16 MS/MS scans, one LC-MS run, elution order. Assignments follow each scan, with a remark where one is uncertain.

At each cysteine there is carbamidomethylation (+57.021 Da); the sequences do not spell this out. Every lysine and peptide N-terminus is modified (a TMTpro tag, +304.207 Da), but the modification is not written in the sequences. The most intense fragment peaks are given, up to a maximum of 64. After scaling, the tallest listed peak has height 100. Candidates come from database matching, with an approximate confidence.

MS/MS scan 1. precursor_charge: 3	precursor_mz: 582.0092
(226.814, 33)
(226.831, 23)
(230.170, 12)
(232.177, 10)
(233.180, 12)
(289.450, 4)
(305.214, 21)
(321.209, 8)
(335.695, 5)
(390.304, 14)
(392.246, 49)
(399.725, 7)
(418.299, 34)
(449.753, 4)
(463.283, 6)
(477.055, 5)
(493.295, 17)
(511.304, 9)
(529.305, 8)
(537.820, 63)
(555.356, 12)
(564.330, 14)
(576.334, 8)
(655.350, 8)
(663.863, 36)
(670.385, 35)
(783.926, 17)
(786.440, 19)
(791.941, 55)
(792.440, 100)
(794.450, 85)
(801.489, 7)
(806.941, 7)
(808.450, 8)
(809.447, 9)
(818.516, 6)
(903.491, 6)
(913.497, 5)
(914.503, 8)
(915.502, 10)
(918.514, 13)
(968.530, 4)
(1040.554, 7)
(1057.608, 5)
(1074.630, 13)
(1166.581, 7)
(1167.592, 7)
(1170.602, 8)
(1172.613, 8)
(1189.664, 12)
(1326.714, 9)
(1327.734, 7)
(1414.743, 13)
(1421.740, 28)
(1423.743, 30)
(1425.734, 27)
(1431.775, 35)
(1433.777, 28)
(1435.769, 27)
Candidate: IHDQQGGPKR
Assignment confidence: very high
Mods: only the fixed ones
Theoretical neutral mass: 1743.0037 Da
Ions assigned: 818.516 is y5, 1074.630 is y7, 537.820 is y7(2+), 1189.664 is y8, 1326.714 is y9, 663.863 is y9(2+), 418.299 is b1, 555.356 is b2, 670.385 is b3, 335.695 is b3(2+), 399.725 is b4(2+), 1040.554 is b7, 801.489 is y5-NH3, 1057.608 is y7-NH3, 529.305 is y7-NH3(2+), 655.350 is y9-NH3(2+), 390.304 is a1, 576.334 is precursor-NH3(3+), 305.214 is whole tag

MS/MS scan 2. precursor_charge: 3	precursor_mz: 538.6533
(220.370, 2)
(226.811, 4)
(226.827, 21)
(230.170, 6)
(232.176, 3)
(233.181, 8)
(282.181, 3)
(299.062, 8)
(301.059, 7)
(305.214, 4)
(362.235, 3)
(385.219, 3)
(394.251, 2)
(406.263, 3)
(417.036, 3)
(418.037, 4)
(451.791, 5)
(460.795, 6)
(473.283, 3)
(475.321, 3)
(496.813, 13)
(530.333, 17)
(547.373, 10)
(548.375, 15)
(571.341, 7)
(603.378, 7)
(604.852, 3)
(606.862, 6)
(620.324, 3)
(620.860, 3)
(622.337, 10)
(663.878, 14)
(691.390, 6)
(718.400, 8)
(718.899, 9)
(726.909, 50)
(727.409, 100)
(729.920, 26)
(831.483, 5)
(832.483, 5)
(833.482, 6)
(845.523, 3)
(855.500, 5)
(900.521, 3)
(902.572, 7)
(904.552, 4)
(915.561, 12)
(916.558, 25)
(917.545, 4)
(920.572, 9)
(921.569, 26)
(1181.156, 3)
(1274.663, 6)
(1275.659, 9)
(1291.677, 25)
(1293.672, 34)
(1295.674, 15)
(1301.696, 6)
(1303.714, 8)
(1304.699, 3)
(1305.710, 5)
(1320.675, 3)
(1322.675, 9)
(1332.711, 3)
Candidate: TTDKSANLR
Assignment confidence: high
Mods: only the fixed ones
Theoretical neutral mass: 1612.9394 Da
Ions assigned: 473.283 is y4, 496.813 is y6(2+), 604.852 is y8(2+), 406.263 is b1, 622.337 is b3, 571.341 is b5(2+), 606.862 is b6(2+), 663.878 is b7(2+), 385.219 is y3-NH3, 305.214 is whole tag

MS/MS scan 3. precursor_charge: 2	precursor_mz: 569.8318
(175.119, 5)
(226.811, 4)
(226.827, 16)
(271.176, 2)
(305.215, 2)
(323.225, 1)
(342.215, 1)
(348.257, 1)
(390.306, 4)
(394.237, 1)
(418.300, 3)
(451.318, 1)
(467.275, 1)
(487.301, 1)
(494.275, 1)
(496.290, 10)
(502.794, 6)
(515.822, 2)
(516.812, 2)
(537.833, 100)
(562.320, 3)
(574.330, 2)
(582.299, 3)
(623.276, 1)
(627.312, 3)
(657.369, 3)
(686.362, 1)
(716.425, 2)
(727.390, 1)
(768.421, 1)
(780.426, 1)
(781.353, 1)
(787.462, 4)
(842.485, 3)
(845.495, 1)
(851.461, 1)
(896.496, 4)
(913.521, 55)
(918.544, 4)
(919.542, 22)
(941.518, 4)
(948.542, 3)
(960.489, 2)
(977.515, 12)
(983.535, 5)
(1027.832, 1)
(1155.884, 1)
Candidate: LM(ox)SQALR
Assignment confidence: high
Mods: oxidation on M2
Theoretical neutral mass: 1137.6501 Da
Ions assigned: 175.119 is y1, 487.301 is y4, 574.330 is y5, 418.300 is b1, 780.426 is b4, 851.461 is b5, 271.176 is y2-NH3, 342.215 is y3-NH3, 657.369 is y6-CH4SO, 716.425 is b4-CH4SO, 787.462 is b5-CH4SO, 390.306 is a1, 537.833 is precursor-CH4SO(2+), 305.215 is whole tag

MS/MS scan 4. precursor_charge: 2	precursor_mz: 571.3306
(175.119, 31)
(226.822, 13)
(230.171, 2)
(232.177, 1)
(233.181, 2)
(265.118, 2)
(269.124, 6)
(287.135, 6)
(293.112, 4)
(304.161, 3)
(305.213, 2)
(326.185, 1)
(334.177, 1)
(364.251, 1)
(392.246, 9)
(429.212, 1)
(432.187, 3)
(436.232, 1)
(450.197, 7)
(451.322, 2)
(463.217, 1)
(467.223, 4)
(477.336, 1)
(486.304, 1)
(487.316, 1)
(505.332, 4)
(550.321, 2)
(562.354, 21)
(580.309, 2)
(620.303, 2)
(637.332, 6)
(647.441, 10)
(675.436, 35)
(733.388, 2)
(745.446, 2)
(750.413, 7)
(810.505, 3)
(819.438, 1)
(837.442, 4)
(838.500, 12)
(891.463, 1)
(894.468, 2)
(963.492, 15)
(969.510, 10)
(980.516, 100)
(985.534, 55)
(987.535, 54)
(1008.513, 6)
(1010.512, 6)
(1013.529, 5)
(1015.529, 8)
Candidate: SLGLYER
Assignment confidence: very high
Mods: only the fixed ones
Theoretical neutral mass: 1140.6464 Da
Ions assigned: 175.119 is y1, 304.161 is y2, 467.223 is y3, 580.309 is y4, 637.332 is y5, 750.413 is y6, 392.246 is b1, 505.332 is b2, 562.354 is b3, 675.436 is b4, 838.500 is b5, 287.135 is y2-NH3, 450.197 is y3-NH3, 620.303 is y5-NH3, 733.388 is y6-NH3, 487.316 is b2-H2O, 364.251 is a1, 477.336 is a2, 647.441 is a4, 810.505 is a5, 334.177 is internal GLY, 463.217 is internal GLYE, 305.213 is whole tag

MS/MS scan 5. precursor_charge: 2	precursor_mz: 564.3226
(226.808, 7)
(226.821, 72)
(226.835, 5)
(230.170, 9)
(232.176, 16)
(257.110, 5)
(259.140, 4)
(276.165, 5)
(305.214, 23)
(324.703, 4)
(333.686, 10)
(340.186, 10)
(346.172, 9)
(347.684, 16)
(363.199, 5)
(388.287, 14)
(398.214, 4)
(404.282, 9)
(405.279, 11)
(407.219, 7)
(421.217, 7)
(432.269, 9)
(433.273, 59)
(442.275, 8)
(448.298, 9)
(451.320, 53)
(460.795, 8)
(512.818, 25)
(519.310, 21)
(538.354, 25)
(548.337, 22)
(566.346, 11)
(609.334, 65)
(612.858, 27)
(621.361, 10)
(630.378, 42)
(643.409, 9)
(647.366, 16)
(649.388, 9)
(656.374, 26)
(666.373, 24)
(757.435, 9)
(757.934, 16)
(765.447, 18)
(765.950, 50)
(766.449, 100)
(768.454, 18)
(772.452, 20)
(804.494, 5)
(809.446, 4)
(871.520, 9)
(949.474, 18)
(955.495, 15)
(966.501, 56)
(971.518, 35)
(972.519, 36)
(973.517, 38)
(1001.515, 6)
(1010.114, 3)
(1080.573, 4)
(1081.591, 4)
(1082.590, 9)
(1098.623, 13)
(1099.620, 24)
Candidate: VDFVSTR
Assignment confidence: high
Mods: only the fixed ones
Theoretical neutral mass: 1126.6307 Da
Ions assigned: 276.165 is y2, 363.199 is y3, 609.334 is y5, 404.282 is b1, 519.310 is b2, 666.373 is b3, 765.447 is b4, 259.140 is y2-NH3, 346.172 is y3-NH3, 305.214 is whole tag

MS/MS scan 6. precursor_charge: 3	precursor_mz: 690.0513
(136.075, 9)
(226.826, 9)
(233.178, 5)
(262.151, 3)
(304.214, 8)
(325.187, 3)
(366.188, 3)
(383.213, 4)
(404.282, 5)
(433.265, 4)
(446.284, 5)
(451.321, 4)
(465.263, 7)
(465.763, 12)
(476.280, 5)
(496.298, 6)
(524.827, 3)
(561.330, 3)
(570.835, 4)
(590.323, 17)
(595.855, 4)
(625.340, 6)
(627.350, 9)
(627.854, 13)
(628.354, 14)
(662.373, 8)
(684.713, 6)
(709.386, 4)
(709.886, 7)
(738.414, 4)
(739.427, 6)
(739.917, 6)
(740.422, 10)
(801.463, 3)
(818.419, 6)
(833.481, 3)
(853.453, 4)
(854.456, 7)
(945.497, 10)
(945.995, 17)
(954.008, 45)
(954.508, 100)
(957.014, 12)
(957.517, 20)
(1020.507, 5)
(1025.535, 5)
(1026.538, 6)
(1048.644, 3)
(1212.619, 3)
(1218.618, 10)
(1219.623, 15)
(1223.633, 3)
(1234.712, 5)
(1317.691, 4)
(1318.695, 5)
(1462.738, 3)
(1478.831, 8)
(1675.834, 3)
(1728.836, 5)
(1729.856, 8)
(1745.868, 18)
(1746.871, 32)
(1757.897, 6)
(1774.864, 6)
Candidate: GNNPFGEVVQDRK
Assignment confidence: high
Mods: only the fixed ones
Theoretical neutral mass: 2067.1358 Da
Ions assigned: 451.321 is y1, 304.214 is y2(2+), 1048.644 is y6, 524.827 is y6(2+), 1234.712 is y8, 1478.831 is y10, 739.917 is y10(2+), 476.280 is b2, 590.323 is b3, 1020.507 is b7, 833.481 is y4-NH3
Another precursor seems to contribute: VM(ox)IHQPLGGYQGQATDIEIHAR (4+, m/z 689.36): 383.213 is y3, 496.298 is y4, 625.340 is y5, 801.463 is b4, 853.453 is y7, 954.508 is y8, 1025.535 is y9

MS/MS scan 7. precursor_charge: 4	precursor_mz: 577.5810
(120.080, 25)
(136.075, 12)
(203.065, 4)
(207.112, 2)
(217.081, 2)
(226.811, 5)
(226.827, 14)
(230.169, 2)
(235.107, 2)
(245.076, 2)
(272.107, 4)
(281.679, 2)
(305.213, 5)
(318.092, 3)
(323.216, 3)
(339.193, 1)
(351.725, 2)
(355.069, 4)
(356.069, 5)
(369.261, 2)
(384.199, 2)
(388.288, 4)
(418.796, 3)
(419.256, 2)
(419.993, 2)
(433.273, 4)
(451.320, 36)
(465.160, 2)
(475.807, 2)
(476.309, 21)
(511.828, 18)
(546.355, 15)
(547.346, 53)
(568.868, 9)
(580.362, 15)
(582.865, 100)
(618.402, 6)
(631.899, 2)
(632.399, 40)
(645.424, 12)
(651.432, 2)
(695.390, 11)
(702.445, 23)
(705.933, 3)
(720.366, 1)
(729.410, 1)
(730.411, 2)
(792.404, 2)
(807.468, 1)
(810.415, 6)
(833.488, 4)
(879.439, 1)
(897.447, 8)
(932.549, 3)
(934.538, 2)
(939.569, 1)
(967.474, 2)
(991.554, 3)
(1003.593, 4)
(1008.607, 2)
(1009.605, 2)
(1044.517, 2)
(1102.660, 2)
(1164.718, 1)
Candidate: KVDAAAVFSDDEK
Assignment confidence: very high
Mods: only the fixed ones
Theoretical neutral mass: 2306.2940 Da
Ions assigned: 451.320 is y1, 580.362 is y2, 695.390 is y3, 810.415 is y4, 897.447 is y5, 1044.517 is y6, 369.261 is b1(2+), 418.796 is b2(2+), 476.309 is b3(2+), 511.828 is b4(2+), 547.346 is b5(2+), 1164.718 is b6, 582.865 is b6(2+), 632.399 is b7(2+), 705.933 is b8(2+), 281.679 is y2-H2O(2+), 339.193 is y3-H2O(2+), 792.404 is y4-H2O, 879.439 is y5-H2O, 203.065 is internal SD, 207.112 is internal FS-CO, 217.081 is internal DE-CO, 235.107 is internal FS, 245.076 is internal DE, 318.092 is internal SDD, 465.160 is internal FSDD, 120.080 is immonium F, 305.213 is whole tag

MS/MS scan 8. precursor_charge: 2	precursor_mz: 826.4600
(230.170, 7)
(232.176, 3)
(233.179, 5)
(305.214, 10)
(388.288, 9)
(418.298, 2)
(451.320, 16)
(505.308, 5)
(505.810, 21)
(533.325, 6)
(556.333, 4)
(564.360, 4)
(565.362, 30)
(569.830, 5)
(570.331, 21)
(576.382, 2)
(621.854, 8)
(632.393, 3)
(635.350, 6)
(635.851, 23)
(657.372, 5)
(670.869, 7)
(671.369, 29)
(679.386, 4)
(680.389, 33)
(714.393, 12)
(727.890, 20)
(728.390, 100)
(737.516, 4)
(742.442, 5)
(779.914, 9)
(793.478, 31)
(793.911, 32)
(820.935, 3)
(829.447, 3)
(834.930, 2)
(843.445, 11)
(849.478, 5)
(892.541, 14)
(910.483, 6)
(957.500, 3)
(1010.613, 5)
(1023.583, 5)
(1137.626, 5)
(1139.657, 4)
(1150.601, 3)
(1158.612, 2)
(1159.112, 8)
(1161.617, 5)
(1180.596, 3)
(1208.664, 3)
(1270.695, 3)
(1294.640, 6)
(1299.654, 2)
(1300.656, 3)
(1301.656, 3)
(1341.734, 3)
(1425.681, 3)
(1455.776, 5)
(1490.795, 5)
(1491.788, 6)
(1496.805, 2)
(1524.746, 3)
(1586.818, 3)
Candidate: LDVYDYQK
Assignment confidence: high
Mods: only the fixed ones
Theoretical neutral mass: 1650.9114 Da
Ions assigned: 451.320 is y1, 742.442 is y3, 418.298 is b1, 533.325 is b2, 632.393 is b3, 910.483 is b5, 305.214 is whole tag
Another precursor seems to contribute: KGTDEMANMVIDNK (3+, m/z 826.79): 565.362 is y2, 680.389 is y3, 793.478 is y4, 892.541 is y5, 1010.613 is b4, 1023.583 is y6, 1137.626 is y7, 1139.657 is b5, 1208.664 is y8, 1270.695 is b6, 1341.734 is b7, 1455.776 is b8, 1586.818 is b9

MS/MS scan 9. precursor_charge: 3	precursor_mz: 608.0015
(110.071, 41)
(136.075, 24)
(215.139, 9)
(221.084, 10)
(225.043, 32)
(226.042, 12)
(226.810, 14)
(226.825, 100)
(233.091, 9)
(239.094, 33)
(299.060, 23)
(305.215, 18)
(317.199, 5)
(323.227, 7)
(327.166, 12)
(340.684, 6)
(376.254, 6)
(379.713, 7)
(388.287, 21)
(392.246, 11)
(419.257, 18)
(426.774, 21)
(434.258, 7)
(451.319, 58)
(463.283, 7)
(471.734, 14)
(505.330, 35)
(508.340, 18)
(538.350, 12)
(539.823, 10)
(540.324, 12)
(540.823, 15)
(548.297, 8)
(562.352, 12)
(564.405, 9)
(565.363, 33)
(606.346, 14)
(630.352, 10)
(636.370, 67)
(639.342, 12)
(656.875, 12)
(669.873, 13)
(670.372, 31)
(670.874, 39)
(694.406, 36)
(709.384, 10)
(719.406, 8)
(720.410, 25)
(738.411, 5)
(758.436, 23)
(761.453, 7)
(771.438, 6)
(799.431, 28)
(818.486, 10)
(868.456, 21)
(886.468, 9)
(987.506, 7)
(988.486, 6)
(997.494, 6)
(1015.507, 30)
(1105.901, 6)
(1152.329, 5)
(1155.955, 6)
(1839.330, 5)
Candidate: SIMYSEIENK
Assignment confidence: very high
Mods: only the fixed ones
Theoretical neutral mass: 1820.9839 Da
Ions assigned: 451.319 is y1, 565.363 is y2, 694.406 is y3, 392.246 is b1, 505.330 is b2, 636.370 is b3, 799.431 is b4, 886.468 is b5, 1015.507 is b6, 868.456 is b5-H2O, 997.494 is b6-H2O, 771.438 is a4, 136.075 is immonium Y, 305.215 is whole tag

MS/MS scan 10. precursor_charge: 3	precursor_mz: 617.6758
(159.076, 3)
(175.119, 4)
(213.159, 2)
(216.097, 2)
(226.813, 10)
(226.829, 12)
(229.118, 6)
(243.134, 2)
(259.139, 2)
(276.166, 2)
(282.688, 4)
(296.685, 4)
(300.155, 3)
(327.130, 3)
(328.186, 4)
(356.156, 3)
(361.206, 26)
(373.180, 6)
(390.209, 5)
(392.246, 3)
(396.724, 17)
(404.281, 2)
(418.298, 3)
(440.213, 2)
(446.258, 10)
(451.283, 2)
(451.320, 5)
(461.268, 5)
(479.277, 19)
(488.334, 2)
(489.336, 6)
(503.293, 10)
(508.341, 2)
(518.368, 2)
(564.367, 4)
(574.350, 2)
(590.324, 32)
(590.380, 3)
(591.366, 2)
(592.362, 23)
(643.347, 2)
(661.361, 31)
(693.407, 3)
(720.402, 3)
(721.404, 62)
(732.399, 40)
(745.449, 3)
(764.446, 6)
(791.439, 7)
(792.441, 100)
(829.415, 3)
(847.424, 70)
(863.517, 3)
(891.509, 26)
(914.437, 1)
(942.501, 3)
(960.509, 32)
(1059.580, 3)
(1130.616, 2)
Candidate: SSIEAVIDAASINTR
Assignment confidence: very high
Mods: only the fixed ones
Theoretical neutral mass: 1850.0070 Da
Ions assigned: 175.119 is y1, 276.166 is y2, 390.209 is y3, 503.293 is y4, 590.324 is y5, 661.361 is y6, 732.399 is y7, 847.424 is y8, 960.509 is y9, 1059.580 is y10, 1130.616 is y11, 392.246 is b1, 479.277 is b2, 592.362 is b3, 721.404 is b4, 792.441 is b5, 891.509 is b6, 259.139 is y2-NH3, 373.180 is y3-NH3, 643.347 is y6-H2O, 829.415 is y8-H2O, 942.501 is y9-H2O, 461.268 is b2-H2O, 574.350 is b3-H2O, 451.283 is a2, 564.367 is a3, 693.407 is a4, 764.446 is a5, 863.517 is a6, 159.076 is internal AS, 213.159 is internal VI, 216.097 is internal NT, 229.118 is internal ID, 243.134 is internal IE, 300.155 is internal EAV, 328.186 is internal VID

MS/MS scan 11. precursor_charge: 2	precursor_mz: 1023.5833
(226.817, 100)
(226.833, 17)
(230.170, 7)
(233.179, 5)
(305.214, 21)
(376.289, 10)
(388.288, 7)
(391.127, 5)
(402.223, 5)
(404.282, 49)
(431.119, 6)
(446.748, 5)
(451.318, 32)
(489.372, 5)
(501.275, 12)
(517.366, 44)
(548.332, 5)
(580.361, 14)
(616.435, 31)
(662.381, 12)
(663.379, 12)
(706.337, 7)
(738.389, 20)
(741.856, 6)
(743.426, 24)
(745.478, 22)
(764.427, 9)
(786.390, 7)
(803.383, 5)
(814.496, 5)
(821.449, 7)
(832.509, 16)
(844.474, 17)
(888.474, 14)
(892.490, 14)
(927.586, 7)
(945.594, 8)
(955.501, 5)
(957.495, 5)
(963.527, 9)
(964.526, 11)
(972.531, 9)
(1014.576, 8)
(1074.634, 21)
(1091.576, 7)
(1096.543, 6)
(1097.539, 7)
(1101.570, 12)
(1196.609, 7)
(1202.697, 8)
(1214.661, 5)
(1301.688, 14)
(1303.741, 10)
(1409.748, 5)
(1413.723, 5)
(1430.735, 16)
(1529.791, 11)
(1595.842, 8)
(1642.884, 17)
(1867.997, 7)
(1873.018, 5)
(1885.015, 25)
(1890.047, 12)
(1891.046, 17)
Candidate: VLVESLEQTYEK
Assignment confidence: very high
Mods: only the fixed ones
Theoretical neutral mass: 2045.1542 Da
Ions assigned: 451.318 is y1, 580.361 is y2, 743.426 is y3, 844.474 is y4, 972.531 is y5, 1101.570 is y6, 1214.661 is y7, 1301.688 is y8, 1430.735 is y9, 1529.791 is y10, 1642.884 is y11, 404.282 is b1, 517.366 is b2, 616.435 is b3, 745.478 is b4, 832.509 is b5, 945.594 is b6, 1074.634 is b7, 1202.697 is b8, 1303.741 is b9, 1595.842 is b11, 955.501 is y5-NH3, 814.496 is b5-H2O, 927.586 is b6-H2O, 376.289 is a1, 489.372 is a2, 1014.576 is precursor-H2O(2+), 305.214 is whole tag
Another precursor seems to contribute: NMITGAAQM(ox)DGAILVVAATDGPM(ox)PQTR (3+, m/z 1022.52): 501.275 is y4, 663.379 is b3, 764.427 is b4, 821.449 is b5, 892.490 is b6, 963.527 is b7, 1091.576 is b8

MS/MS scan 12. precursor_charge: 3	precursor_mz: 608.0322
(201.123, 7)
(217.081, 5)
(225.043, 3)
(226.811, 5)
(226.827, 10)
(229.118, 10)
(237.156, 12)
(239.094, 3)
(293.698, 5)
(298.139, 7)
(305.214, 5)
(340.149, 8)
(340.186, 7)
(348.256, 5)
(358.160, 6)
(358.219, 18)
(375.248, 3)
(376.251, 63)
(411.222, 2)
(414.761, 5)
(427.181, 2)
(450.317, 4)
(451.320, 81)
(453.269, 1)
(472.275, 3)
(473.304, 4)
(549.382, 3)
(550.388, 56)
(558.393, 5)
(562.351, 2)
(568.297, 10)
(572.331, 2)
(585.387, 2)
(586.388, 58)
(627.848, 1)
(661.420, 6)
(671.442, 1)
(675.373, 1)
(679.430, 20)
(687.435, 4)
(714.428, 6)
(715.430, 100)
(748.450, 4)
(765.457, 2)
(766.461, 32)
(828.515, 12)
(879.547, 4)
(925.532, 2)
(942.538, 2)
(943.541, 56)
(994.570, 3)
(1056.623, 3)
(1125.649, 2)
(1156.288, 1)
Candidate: APLELDLSEVK
Assignment confidence: very high
Mods: only the fixed ones
Theoretical neutral mass: 1821.0745 Da
Ions assigned: 451.320 is y1, 550.388 is y2, 679.430 is y3, 766.461 is y4, 879.547 is y5, 994.570 is y6, 376.251 is b1, 473.304 is b2, 586.388 is b3, 715.430 is b4, 828.515 is b5, 943.541 is b6, 1056.623 is b7, 661.420 is y3-H2O, 748.450 is y4-H2O, 925.532 is b6-H2O, 1125.649 is b8-H2O, 348.256 is a1, 558.393 is a3, 687.435 is a4, 201.123 is internal LS, 217.081 is internal SE, 229.118 is internal LD, 340.149 is internal ELD-H2O, 340.186 is internal PLE, 358.160 is internal ELD, 453.269 is internal PLEL, 568.297 is internal PLELD, 305.214 is whole tag

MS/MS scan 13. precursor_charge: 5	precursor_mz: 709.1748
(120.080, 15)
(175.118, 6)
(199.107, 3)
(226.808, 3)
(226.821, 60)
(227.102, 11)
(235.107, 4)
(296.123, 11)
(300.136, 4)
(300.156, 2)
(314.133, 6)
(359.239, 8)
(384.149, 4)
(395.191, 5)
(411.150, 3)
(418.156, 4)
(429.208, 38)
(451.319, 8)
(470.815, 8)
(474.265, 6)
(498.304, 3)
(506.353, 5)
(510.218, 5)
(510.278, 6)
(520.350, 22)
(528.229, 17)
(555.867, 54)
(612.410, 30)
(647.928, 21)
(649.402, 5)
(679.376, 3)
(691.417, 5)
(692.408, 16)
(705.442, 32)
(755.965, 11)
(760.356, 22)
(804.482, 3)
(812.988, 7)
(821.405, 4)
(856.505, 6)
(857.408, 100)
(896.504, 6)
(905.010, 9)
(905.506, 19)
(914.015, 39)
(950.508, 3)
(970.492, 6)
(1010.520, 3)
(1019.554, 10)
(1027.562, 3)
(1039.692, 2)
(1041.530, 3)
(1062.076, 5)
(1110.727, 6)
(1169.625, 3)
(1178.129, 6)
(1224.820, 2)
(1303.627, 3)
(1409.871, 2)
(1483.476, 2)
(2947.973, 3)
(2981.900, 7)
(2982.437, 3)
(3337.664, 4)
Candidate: RLGIPVVAIADTNSDPESVDFAIPGNDDAIR
Assignment confidence: very high
Mods: only the fixed ones
Theoretical neutral mass: 3540.8385 Da
Ions assigned: 175.118 is y1, 359.239 is y3, 474.265 is y4, 760.356 is y7, 857.408 is y8, 429.208 is y8(2+), 970.492 is y9, 1041.530 is y10, 1303.627 is y12, 470.815 is b6(2+), 1039.692 is b7, 520.350 is b7(2+), 1110.727 is b8, 555.867 is b8(2+), 612.410 is b9(2+), 647.928 is b10(2+), 1409.871 is b11, 705.442 is b11(2+), 755.965 is b12(2+), 812.988 is b13(2+), 856.505 is b14(2+), 914.015 is b15(2+), 905.010 is b15-H2O(2+), 905.506 is b15-NH3(2+), 199.107 is internal PE-CO, 227.102 is internal PE, 296.123 is internal PES-H2O, 300.156 is internal IAD, 314.133 is internal PES, 384.149 is internal PGND, 418.156 is internal DTNS, 528.229 is internal PESVD, 120.080 is immonium F

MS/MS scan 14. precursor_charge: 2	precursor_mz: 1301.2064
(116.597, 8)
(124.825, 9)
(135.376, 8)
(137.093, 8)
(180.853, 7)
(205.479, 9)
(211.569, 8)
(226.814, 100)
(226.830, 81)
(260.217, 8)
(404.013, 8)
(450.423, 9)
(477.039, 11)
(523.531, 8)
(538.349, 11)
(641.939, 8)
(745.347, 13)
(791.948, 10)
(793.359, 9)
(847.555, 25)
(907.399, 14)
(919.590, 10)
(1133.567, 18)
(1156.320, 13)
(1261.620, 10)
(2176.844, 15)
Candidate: DEDENLIQFQFAPLVSK
Assignment confidence: high
Mods: only the fixed ones
Theoretical neutral mass: 2600.3983 Da
Ions assigned: 538.349 is y2, 847.555 is y5, 793.359 is b4, 907.399 is b5, 1133.567 is b7, 1261.620 is b8

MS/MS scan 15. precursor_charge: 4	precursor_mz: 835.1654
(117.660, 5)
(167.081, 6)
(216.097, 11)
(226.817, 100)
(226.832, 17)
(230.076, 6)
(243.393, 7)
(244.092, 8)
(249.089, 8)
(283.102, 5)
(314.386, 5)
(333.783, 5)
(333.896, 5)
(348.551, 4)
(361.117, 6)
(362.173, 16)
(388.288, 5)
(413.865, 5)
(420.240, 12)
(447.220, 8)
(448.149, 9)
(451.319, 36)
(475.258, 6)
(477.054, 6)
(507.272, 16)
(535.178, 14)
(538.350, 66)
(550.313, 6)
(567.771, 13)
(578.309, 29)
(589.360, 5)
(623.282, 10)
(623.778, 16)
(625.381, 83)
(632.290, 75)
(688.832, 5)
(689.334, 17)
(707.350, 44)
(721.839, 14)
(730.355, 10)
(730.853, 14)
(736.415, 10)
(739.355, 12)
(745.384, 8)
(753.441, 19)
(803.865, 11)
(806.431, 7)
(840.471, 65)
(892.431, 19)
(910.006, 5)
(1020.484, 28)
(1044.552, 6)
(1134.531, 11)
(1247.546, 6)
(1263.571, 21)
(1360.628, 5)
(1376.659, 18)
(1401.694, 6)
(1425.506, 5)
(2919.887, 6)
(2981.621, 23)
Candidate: DSAEQGQNEITMLISSM(ox)NDISQSSK
Assignment confidence: low
Not ruled out: DSAEQGQNEITM(ox)LISSMNDISQSSK (low)
Ions assigned, taking the likeliest candidate: 451.319 is y1, 538.350 is y2, 625.381 is y3, 753.441 is y4, 840.471 is y5, 730.355 is y24(4+), 420.240 is b1, 507.272 is b2, 578.309 is b3, 707.350 is b4, 892.431 is b6, 1020.484 is b7, 1134.531 is b8, 1263.571 is b9, 1376.659 is b10, 736.415 is y4-NH3, 689.334 is b4-H2O, 550.313 is a3, 216.097 is internal SQ, 230.076 is internal ND, 244.092 is internal NE

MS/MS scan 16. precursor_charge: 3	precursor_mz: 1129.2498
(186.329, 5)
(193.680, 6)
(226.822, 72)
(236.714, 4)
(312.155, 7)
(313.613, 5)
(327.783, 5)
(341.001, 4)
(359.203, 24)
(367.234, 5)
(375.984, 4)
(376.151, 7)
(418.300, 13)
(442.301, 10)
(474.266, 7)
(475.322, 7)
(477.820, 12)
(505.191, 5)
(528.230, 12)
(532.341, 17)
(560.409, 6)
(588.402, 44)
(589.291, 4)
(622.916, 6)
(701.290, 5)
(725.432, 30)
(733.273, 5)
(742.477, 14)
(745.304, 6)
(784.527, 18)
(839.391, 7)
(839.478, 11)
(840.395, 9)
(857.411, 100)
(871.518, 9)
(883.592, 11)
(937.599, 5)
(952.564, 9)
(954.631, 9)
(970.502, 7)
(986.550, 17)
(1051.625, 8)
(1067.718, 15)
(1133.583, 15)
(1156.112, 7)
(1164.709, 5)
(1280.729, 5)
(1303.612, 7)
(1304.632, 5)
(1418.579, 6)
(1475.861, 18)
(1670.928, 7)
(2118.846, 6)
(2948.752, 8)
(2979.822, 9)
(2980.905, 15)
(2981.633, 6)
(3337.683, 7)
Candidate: LGIPVVAIADTNSDPESVDFAIPGNDDAIR
Assignment confidence: high
Mods: only the fixed ones
Theoretical neutral mass: 3384.7374 Da
Ions assigned: 474.266 is y4, 589.291 is y5, 857.411 is y8, 970.502 is y9, 1303.612 is y12, 418.300 is b1, 475.322 is b2, 588.402 is b3, 784.527 is b5, 883.592 is b6, 954.631 is b7, 1067.718 is b8, 1670.928 is b14, 839.391 is y8-H2O, 840.395 is y8-NH3, 560.409 is a3, 367.234 is internal GIPV, 528.230 is internal PESVD

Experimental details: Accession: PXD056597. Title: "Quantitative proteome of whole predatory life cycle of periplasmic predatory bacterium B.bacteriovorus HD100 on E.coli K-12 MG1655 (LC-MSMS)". The analysed material came from Bdellovibrio bacteriovorus HD100. The proteins were cleaved with trypsin. Spectra were acquired on Orbitrap Fusion Lumos.